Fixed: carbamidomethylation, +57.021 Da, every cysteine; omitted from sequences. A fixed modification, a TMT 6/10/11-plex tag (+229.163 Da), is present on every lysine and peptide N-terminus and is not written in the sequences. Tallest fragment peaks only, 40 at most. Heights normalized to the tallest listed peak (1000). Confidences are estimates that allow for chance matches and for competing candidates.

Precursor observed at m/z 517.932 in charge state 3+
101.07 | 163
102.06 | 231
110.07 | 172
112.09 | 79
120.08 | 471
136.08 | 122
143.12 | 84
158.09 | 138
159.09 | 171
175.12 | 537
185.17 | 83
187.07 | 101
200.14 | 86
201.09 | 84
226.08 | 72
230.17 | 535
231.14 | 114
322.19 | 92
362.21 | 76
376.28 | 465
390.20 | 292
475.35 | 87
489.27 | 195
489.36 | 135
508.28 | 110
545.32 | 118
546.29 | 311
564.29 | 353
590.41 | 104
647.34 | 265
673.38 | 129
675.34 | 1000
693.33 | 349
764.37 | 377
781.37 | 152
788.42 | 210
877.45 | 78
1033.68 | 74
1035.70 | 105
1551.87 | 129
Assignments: 101.07 (imm. Q), 102.06 (imm. E), 112.09 (imm. R-17), 120.08 (imm. F), 158.09 (y1-17), 175.12 (y1), 187.07 (internal GE), 201.09 (internal AE), 230.17 (cleaved tag), 322.19 (y2), 362.21 (a1), 390.20 (b1), 489.27 (b2), 546.29 (b3), 564.29 (y4), 647.34 (a4), 675.34 (b4), 693.33 (y5), 764.37 (y6), 788.42 (b5), 877.45 (y7)
Match: CVGELAENQFR (0.99)
Calculated monoisotopic mass: 1550.7714 Da; Explained intensity: 70%; From protein: DNA-directed RNA polymerase subunit beta (rpoB, Q0K606); Position in protein: 459-469; Protein's organism: Cupriavidus necator; Measured neutral mass: 1550.774 Da

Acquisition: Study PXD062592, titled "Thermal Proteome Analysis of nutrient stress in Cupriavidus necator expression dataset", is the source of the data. The sample originates from Cupriavidus necator H16. Recorded for this sample: strain: H16; material: cells. Proteins were subjected to digestion with trypsin. Instrument: Q Exactive. Fragments with a clear isotope pattern were recalculated as singly charged ions.